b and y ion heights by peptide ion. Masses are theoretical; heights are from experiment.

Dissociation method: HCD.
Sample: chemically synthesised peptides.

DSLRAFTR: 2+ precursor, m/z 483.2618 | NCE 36
Masse 175.119 Int. 381 [y1]
Masse 203.066 Int. 114 [b2]
Masse 236.629 Int. 2 [b4++]
Masse 272.148 Int. 3 [b5++]
Masse 276.167 Int. 62 [y2]
Masse 316.150 Int. 8 [b3]
Masse 325.690 Int. 32 [y5++]
Masse 382.232 Int. 55 [y6++]
Masse 423.235 Int. 150 [y3]
Masse 425.748 Int. 999 [y7++]
Masse 472.251 Int. 104 [b4]
Masse 494.272 Int. 510 [y4]
Masse 543.289 Int. 77 [b5]
Masse 650.373 Int. 3 [y5]
Masse 690.357 Int. 111 [b6]
Masse 791.405 Int. 65 [b7]

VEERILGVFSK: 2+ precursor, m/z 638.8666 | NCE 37
Masse 147.113 Int. 442 [y1]
Masse 229.118 Int. 96 [b2]
Masse 234.145 Int. 770 [y2]
Masse 370.719 Int. 12 [b6++]
Masse 381.213 Int. 313 [y3]
Masse 399.229 Int. 49 [b7++]
Masse 480.282 Int. 39 [y4]
Masse 514.262 Int. 161 [b4]
Masse 524.811 Int. 167 [y9++]
Masse 537.303 Int. 97 [y5]
Masse 589.332 Int. 13 [y10++]
Masse 627.346 Int. 70 [b5]
Masse 650.387 Int. 51 [y6]
Masse 740.430 Int. 122 [b6]
Masse 763.471 Int. 45 [y7]
Masse 797.452 Int. 681 [b7]
Masse 896.520 Int. 999 [b8]
Masse 1043.588 Int. 368 [b9]
Masse 1048.615 Int. 46 [y9]
Masse 1130.620 Int. 128 [b10]
Masse 1177.658 Int. 43 [y10]

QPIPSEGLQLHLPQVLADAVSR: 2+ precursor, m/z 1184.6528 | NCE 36
Masse 175.119 Int. 109 [y1]
Masse 226.119 Int. 60 [b2]
Masse 339.203 Int. 173 [b3]
Masse 432.257 Int. 434 [y4]
Masse 547.283 Int. 43 [y5]
Masse 618.321 Int. 87 [y6]
Masse 731.405 Int. 110 [y7]
Masse 958.532 Int. 56 [y9]
Masse 1015.555 Int. 102 [y19++]
Masse 1055.584 Int. 999 [y10]
Masse 1097.597 Int. 51 [b21++]
Masse 1168.668 Int. 337 [y11]
Masse 1305.727 Int. 337 [y12]
Masse 1418.811 Int. 102 [y13]
Masse 1716.976 Int. 64 [y16]

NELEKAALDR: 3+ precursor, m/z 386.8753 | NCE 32
Masse 175.119 Int. 849 [y1]
Masse 202.119 Int. 35 [y3++]
Masse 237.637 Int. 22 [y4++]
Masse 244.093 Int. 231 [b2]
Masse 290.146 Int. 464 [y2]
Masse 337.203 Int. 250 [y6++]
Masse 357.177 Int. 61 [b3]
Masse 401.725 Int. 116 [y7++]
Masse 403.230 Int. 686 [y3]
Masse 435.240 Int. 37 [b8++]
Masse 458.267 Int. 99 [y8++]
Masse 474.267 Int. 646 [y4]
Masse 522.788 Int. 20 [y9++]
Masse 545.304 Int. 999 [y5]
Masse 614.314 Int. 55 [b5]
Masse 673.399 Int. 267 [y6]
Masse 802.442 Int. 100 [y7]